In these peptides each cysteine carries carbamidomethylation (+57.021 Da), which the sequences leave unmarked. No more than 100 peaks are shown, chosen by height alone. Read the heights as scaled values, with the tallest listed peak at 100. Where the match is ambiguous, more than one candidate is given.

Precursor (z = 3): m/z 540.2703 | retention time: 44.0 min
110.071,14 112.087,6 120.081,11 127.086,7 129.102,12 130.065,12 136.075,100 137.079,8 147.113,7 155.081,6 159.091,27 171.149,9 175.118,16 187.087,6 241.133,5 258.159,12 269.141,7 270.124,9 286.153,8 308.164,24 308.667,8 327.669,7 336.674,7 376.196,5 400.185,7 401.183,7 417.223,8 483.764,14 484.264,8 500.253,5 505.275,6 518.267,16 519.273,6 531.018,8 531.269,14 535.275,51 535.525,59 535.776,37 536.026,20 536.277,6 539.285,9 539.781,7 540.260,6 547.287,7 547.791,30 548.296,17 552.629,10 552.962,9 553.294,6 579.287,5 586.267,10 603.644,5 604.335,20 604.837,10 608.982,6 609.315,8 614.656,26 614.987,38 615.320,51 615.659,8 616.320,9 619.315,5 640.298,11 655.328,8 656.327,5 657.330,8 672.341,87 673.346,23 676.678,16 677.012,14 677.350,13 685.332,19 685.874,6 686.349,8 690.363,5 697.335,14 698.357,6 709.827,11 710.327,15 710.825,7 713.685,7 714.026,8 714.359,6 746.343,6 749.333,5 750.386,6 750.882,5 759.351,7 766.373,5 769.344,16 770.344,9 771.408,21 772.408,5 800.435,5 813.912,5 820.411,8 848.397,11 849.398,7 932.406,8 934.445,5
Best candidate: WVDVGGAYVGPTQNR (0.99)
Calculated mass: 1617.7900 Da
Precursor mass error: -0.5 ppm
Cleavages seen: 10 of 14
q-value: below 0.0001
Protein match: Amine oxidase [flavin-containing] A (Maoa, Q64133)
Organism: Mus musculus
Peak annotations: y1+ 175.118 | y3+ 417.223 | y4+ 518.267 | y5+ 615.320 | y5++ 308.164 | y6+ 672.341 | y6++ 336.674 | y7+ 771.408 | b2+ 286.153 | b3+ 401.183 | b4+ 500.253 | b7+ 685.332 | b8+ 848.397 | y6-H2O++ 327.669 | a2+ 258.159 | a7+ 657.330 | immonium R-NH3 112.087 | immonium Y 136.075 | immonium W 159.091 | immonium Y iso1 137.079 | y5++ iso1 308.667 | y4+ iso1 519.273 | y5+ iso1 616.320 | y6+ iso1 673.346 | y7+ iso1 772.408 | b8+ iso1 849.398

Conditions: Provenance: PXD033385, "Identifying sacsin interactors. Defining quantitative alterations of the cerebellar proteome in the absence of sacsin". Species listed for the study: Homo sapiens and Mus musculus. Sample details: strain: C57BL/6; material: cerebellum; genotype: wild type; extract: whole tissue lysate (8 M urea); method: Orbitrap Exploris 480. The protease used was trypsin. Precursors were fragmented using HCD.